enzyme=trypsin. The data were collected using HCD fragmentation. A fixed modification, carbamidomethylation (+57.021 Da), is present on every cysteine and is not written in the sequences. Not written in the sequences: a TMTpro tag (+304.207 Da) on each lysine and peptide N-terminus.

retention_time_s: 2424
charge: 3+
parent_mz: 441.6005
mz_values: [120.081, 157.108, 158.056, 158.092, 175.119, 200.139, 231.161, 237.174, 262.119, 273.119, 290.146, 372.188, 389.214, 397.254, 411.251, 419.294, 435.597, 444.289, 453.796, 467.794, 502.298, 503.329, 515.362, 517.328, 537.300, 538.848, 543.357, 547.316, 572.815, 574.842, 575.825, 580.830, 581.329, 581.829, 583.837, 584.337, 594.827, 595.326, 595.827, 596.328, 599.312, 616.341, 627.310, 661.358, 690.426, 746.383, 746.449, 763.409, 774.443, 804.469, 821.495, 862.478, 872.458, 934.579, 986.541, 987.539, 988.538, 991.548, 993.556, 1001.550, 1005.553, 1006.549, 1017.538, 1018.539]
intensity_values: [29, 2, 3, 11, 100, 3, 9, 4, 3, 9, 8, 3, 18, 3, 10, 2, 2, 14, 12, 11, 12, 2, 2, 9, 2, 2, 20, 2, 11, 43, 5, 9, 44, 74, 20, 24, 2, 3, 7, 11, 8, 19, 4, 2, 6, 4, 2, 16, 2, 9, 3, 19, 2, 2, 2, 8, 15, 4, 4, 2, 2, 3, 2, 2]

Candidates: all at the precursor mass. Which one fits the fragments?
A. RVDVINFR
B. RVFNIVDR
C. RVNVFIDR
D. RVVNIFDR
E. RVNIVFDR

Selected: B, RVFNIVDR.

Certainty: 0.99
Explained peaks: y1 175.119 | y2 290.146 | y3 389.214 | y4 502.298 | y5 616.341 | y6 763.409 | y7 862.478 | b1²⁺ 231.161 | b4 821.495 | b4²⁺ 411.251 | b5 934.579 | b5²⁺ 467.794 | b6²⁺ 517.328 | b7²⁺ 574.842 | y1-H2O 157.108 | y1-NH3 158.092 | y2-NH3 273.119 | y3-NH3 372.188 | y5-NH3 599.312 | y6-NH3 746.383 | b2-NH3 543.357 | b3-NH3 690.426 | b4-NH3 804.469 | precursor-H2O³⁺ 435.597 | internal-FN 262.119 | imm(F) 120.081